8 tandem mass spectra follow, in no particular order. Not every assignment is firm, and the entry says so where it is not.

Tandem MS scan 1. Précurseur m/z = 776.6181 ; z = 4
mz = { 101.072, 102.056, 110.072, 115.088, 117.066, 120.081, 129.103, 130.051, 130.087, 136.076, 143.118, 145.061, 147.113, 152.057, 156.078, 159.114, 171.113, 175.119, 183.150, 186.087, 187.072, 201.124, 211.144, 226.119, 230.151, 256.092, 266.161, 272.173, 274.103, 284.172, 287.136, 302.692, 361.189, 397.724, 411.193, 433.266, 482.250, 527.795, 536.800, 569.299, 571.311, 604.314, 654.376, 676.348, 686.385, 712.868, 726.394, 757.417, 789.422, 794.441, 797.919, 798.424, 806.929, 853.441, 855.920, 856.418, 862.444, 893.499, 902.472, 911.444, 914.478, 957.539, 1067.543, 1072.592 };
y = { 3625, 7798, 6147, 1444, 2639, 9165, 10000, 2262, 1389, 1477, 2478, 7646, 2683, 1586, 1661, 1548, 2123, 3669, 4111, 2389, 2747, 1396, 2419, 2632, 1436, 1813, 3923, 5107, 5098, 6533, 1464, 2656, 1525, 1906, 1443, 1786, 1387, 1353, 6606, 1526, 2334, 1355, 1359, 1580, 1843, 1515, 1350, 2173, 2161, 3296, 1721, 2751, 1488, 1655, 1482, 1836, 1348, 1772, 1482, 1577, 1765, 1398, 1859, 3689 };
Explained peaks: none made
Top candidate: no confident match

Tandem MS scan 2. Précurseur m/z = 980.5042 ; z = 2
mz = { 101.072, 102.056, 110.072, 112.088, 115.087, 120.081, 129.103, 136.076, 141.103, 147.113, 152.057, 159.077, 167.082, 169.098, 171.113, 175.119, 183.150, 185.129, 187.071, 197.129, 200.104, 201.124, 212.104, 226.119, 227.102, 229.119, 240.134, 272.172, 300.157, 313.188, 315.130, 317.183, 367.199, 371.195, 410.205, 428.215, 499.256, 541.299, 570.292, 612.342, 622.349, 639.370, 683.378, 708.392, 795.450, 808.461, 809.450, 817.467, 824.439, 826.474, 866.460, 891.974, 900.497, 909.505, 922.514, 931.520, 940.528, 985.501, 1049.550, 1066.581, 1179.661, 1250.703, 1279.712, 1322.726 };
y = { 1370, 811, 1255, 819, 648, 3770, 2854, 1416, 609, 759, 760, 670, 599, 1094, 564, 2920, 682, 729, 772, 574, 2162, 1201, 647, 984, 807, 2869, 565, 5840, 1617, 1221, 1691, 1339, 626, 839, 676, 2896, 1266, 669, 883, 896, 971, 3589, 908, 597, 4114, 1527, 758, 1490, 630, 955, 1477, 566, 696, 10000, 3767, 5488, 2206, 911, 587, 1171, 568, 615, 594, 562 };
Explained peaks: 175.119 [y(1) +R], 272.172 [y(2) +P], 639.370 [y(5) +PNR], 229.119 [b(2) +LD], 300.157 [b(3) +A], 428.215 [b(4) +Q], 541.299 [b(5) +L], 612.342 [b(6) +A], 683.378 [b(7) +A], 622.349 [y(5)-17], 708.392 [y(6)-98], 1066.581 [y(10)-98], 1179.661 [y(11)-98], 1250.703 [y(12)-98], 817.467 [y(16)-98^2], 410.205 [b(4)-18], 201.124 [a(2)], 931.520 [precursor-98^2], 313.188 [AQL internal], 315.130 [DAQ internal], 101.072 [immonium Q], 112.088 [immonium R-17]
Top candidate: LDAQLAALSLGTS[Phospho]PNRPR (95%)
Modifications: phosphorylation on S13
Formula: C80H139N26O29P

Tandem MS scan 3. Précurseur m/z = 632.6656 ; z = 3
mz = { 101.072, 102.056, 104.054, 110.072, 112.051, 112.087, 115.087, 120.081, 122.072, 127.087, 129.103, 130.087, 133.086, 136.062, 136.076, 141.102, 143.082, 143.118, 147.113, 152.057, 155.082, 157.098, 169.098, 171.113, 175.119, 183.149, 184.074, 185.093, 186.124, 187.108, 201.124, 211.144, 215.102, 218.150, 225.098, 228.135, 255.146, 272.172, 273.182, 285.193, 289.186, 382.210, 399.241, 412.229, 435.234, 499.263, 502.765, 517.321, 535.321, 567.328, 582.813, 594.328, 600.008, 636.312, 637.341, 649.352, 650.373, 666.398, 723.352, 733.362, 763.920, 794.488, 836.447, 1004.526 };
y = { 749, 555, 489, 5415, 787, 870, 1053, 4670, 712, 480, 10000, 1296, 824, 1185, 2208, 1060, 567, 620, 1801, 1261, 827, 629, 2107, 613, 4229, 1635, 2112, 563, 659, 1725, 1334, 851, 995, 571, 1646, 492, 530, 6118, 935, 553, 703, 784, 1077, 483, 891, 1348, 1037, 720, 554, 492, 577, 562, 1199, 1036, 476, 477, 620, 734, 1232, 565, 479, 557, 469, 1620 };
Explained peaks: 175.119 [y(1) +R], 272.172 [y(2) +P], 186.124 [b(2) +KG], 285.193 [b(3) +V], 666.398 [b(7)], 794.488 [b(8) +K], 255.146 [y(2)-17], 412.229 [y(4)-98], 499.263 [y(5)-98], 723.352 [y(7)-98], 1004.526 [y(10)-98], 502.765 [y(10)-98^2], 169.098 [b(2)-17], 382.210 [b(4)-17], 763.920 [b(16)-98^2], 600.008 [precursor-98^3], 110.072 [immonium H], 112.087 [immonium R-17]
Top candidate: KGVNGPIKPALSHSAS[Phospho]PR (95%)
Modifications: phosphorylation on S16
Formula: C79H135N26O26P

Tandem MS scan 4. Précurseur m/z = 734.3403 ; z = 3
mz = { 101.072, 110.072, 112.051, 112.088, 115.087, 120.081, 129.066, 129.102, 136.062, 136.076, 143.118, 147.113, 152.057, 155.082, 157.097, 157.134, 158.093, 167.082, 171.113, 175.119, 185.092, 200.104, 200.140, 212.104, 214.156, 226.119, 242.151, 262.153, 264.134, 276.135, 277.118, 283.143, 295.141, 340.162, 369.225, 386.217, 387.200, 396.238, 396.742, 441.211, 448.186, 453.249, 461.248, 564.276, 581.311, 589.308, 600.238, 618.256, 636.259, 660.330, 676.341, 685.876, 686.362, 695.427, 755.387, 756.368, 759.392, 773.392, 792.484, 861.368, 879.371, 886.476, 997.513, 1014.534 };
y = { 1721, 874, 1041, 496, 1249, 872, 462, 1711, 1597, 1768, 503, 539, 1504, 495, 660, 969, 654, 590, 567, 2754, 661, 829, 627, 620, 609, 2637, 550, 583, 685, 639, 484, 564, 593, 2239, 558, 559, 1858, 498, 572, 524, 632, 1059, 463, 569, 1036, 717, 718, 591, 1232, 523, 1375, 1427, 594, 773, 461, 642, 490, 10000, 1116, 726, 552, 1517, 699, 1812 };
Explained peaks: none made
Top candidate: unassigned

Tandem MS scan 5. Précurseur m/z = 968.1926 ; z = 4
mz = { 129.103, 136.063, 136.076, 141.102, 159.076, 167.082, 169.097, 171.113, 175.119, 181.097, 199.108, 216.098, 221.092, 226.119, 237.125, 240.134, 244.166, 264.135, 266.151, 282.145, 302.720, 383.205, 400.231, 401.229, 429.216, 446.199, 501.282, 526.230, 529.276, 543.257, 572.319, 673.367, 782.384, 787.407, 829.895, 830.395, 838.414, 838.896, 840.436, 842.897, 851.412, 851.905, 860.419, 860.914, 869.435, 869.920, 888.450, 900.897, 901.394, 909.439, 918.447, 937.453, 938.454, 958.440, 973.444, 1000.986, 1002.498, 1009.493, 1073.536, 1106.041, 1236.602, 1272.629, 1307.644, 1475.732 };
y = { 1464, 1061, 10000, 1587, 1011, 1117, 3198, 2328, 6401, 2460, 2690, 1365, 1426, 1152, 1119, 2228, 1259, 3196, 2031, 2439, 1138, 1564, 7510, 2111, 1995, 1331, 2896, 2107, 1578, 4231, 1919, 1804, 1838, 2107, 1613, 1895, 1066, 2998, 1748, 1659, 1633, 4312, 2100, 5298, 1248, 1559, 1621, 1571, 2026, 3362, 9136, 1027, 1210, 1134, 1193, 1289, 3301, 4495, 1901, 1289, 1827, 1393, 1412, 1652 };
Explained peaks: none made
Top candidate: none found

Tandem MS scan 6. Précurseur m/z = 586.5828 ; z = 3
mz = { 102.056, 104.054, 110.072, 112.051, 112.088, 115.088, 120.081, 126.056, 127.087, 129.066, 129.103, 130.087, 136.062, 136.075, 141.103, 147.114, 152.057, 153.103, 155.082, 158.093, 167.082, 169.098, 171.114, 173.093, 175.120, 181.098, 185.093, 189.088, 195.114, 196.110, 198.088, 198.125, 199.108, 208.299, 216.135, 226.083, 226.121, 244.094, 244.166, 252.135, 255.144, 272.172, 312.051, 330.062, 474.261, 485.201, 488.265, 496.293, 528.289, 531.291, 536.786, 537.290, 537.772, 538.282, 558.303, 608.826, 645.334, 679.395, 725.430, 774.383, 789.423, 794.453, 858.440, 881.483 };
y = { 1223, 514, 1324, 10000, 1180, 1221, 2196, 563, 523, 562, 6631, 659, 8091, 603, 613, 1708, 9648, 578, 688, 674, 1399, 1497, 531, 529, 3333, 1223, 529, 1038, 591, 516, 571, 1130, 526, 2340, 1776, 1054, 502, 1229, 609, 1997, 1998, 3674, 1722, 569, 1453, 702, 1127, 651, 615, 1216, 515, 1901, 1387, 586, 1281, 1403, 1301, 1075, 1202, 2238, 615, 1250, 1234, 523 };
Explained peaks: none made
Top candidate: no reliable match

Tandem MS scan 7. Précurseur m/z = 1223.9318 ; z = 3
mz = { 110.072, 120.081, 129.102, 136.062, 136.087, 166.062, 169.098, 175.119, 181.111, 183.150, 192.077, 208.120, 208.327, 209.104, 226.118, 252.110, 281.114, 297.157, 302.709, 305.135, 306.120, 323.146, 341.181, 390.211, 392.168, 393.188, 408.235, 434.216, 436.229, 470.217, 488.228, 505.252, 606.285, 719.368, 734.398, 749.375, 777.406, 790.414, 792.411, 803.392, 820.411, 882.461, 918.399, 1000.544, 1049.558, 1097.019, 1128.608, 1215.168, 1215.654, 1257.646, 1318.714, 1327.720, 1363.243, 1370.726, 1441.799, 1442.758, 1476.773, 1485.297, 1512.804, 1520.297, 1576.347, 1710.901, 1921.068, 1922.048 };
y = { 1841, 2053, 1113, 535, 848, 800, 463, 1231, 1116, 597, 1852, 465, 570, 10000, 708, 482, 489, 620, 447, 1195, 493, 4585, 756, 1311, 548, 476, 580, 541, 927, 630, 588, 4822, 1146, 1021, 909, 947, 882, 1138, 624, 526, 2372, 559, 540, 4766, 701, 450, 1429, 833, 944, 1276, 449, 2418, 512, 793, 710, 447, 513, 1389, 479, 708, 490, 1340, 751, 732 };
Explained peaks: 175.119 [y(1) +R], 390.211 [y(4) +TGG], 606.285 [y(6) +SE], 719.368 [y(7) +L], 790.414 [y(8) +A], 1000.544 [y(10) +PI], 1128.608 [y(11) +Q], 1257.646 [y(12) +E], 1370.726 [y(13) +L], 1441.799 [y(14) +A], 1512.804 [y(15) +A], 1710.901 [y(17) +PT], 1921.068 [y(19) +PL], 209.104 [b(2) +AH], 323.146 [b(3) +N], 436.229 [b(4) +L], 918.399 [b(8)], 1215.168 [y(24)-98^2], 1327.720 [y(26)-98^2], 1363.243 [y(27)-98^2], 1476.773 [y(28)-18^2], 1485.297 [y(29)-98^2], 305.135 [b(3)-18], 306.120 [b(3)-17], 505.252 [b(5)-98], 749.375 [b(7)-98], 820.411 [b(8)-98], 181.111 [a(2)], 408.235 [a(4)], 169.098 [AP internal], 226.118 [PQ internal], 252.110 [HN internal], 297.157 [APQ internal], 341.181 [PTAA internal], 110.072 [immonium H], 120.081 [immonium F], 1215.654 [y(24)-98^2 13C], 1922.048 [y(19) 13C]
Top candidate: AHNLS[Phospho]PFAPQPSRVS[Phospho]PLPTAALEQPIALSETGGR (80%); else AHNLS[Phospho]PFAPQPS[Phospho]RVSPLPTAALEQPIALSETGGR (15%)
Positional isomers that this scan does not fully resolve.

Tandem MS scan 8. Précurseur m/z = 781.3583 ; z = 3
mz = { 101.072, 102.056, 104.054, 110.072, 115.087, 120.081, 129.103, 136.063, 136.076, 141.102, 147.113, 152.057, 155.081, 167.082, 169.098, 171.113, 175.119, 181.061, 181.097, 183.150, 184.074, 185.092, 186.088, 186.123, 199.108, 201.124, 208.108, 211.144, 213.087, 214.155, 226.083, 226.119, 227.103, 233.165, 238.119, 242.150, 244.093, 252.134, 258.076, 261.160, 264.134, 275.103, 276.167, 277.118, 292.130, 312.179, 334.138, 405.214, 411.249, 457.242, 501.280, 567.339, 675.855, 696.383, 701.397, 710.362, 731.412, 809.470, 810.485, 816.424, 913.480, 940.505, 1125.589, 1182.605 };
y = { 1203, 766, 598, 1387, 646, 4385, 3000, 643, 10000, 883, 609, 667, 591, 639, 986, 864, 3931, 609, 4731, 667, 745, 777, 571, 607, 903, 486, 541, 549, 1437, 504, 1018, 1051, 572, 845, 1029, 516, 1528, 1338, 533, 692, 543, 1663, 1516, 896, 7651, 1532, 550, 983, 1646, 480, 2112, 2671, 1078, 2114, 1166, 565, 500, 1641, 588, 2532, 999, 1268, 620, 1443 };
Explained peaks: 175.119 [y(1) +R], 312.179 [y(2) +H], 411.249 [y(3) +V], 567.339 [y(5) +GV], 696.383 [y(6) +E], 809.470 [y(7) +L], 940.505 [y(8) +M], 1125.589 [y(10) +GQ], 1182.605 [y(11) +G], 675.855 [y(13)^2 +PA], 292.130 [b(2) +YQ], 405.214 [b(3) +I], 710.362 [y(14)-98^2], 275.103 [b(2)-17], 264.134 [a(2)], 141.102 [PA-28 internal], 169.098 [PA internal], 186.088 [GQ internal], 214.155 [QI-28 internal], 226.119 [PAG internal], 233.165 [IF-28 internal], 242.150 [QI internal], 261.160 [IF internal], 277.118 [FE internal], 334.138 [FEG internal], 101.072 [immonium Q], 102.056 [immonium E], 104.054 [immonium M], 110.072 [immonium H], 120.081 [immonium F], 136.076 [immonium Y], 810.485 [y(7) 13C]
Top candidate: YQIFEGSS[Phospho]PAGGQMLEGVVHR (95%)
Modifications: phosphorylation on S8
Formula: C99H153N28O34PS

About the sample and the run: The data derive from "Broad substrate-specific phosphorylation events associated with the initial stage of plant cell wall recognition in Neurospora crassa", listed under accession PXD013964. The sample is from Neurospora crassa. The mass spectrometer was Q Exactive.